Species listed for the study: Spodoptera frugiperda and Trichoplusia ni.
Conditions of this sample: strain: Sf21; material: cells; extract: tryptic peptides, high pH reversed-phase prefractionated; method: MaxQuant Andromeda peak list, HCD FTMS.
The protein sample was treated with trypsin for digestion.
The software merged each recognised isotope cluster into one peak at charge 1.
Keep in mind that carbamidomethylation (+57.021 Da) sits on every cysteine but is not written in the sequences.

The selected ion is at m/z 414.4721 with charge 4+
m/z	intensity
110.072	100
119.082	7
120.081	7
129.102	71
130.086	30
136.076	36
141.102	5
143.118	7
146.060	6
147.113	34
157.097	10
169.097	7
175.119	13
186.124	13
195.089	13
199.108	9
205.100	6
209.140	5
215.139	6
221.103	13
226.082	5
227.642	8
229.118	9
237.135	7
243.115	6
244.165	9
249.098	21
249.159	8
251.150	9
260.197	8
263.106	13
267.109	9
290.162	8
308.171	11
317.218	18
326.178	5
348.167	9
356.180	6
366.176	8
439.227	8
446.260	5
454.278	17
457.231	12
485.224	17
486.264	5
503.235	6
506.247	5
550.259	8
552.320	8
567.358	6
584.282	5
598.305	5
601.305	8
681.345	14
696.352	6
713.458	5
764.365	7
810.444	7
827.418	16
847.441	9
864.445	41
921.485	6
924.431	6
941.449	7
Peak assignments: y1 147.113 | y2 260.197 | y3 317.218 | y4 454.278 | y4²⁺ 227.642 | y5 567.358 | y7 810.444 | b2 267.109 | b3 366.176 | b4 503.235 | b10²⁺ 601.305 | y1-H2O 129.102 | y1-NH3 130.086 | y8-NH3 921.485 | b2-H2O 249.098 | b3-H2O 348.167 | b4-H2O 485.224 | b4-H2O²⁺ 243.115 | b5-H2O 598.305 | b7-H2O 827.418 | int HG 195.089 | int HV-CO 209.140 | int LT 215.139 | int HV 237.135 | int HL 251.150 | int LHG 308.171 | imm H 110.072
Suggested sequence: EHVHLTQNELHGLK, high
Modified residues: none
Chemical formula: C72H115N23O22
Mass error: +0.4 ppm
Matched intensity: 57%
Cleavages seen: 9 of 13
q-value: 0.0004